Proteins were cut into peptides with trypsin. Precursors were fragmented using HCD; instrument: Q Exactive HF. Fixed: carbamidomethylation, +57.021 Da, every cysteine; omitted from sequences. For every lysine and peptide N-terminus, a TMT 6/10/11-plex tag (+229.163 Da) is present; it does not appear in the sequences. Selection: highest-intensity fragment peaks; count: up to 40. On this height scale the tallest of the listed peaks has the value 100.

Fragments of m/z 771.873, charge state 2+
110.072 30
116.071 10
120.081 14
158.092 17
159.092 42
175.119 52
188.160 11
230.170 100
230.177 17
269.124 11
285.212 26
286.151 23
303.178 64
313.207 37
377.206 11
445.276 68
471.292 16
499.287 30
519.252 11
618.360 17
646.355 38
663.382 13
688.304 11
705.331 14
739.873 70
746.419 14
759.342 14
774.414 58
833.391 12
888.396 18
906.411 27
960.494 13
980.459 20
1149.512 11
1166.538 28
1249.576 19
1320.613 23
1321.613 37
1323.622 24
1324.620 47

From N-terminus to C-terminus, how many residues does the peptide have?
A total of 9 residues.

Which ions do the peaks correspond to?
- 230.170: cleaved tag
- 739.873: p-CH4SO 2+
- 303.178: y2
- 774.414: b4-CH4SO
- 175.119: y1
- 159.092: immonium W
- 646.355: b3-CH4SO
- 499.287: b2-CH4SO
- 1166.538: y8
- 286.151: y2-NH3
- 980.459: y7
- 158.092: y1-NH3
- 120.081: immonium F
- 705.331: y5
- 960.494: b5-CH4SO
- 833.391: y6
- 688.304: y5-NH3
- 1149.512: y8-NH3
- 519.252: y4
- 377.206: b1

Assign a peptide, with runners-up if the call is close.
M(ox)WFQWSEQR [0.99]

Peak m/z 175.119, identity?
At m/z 175.119 the ion is y1, which denotes the last residue (R), charge 1+.